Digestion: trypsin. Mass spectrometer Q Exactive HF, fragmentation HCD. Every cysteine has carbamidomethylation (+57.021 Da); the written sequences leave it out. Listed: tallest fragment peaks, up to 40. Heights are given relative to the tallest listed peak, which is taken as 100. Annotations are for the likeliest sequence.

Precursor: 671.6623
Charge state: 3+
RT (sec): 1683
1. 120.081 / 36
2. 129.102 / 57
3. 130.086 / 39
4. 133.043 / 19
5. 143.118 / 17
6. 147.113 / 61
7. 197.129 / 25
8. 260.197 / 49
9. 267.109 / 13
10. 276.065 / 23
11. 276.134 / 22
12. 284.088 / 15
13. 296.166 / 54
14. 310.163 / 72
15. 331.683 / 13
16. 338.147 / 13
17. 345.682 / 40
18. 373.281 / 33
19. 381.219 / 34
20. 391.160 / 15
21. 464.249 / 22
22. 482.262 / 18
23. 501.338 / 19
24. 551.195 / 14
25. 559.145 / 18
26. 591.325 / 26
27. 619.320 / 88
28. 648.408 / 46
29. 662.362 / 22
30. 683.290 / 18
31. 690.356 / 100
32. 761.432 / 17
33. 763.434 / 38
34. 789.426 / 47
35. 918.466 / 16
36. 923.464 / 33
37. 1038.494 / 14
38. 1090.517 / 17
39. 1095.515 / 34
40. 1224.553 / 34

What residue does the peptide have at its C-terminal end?
The residue is lysine (K).

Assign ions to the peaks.
b_6 (690.356), b_5 (619.320), b_5^2 (310.163), y_1 (147.113), y_1-H2O (129.102), y_2 (260.197), b_7 (789.426), y_5 (648.408), b_6^2 (345.682), y_1-NH3 (130.086), y_6 (763.434), Imm-F (120.081), y_9 (1095.515), y_10 (1224.553), y_7 (923.464), y_3 (373.281), a_5 (591.325), a_2 (197.129), int DC (276.065), b_4-H2O (464.249), int FQ (276.134), a_6 (662.362), Imm-C(cam) (133.043), y_4 (501.338), b_4 (482.262), b_12^2 (683.290), a_7 (761.432), b_10 (1090.517), b_8 (918.466), int DFQ (391.160), int CDFQ (551.195), y_8 (1038.494), int EHA (338.147), int EH (267.109)

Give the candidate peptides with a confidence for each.
[Gln->pyro-Glu]-QLKEHAVEGDCDFQLLK (very strong, 99%)

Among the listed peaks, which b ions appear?
b4, b5, b6, b7, b8, b10 and b12.

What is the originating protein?
Alpha-2-HS-glycoprotein (AHSG, P02765), residues 104 to 120.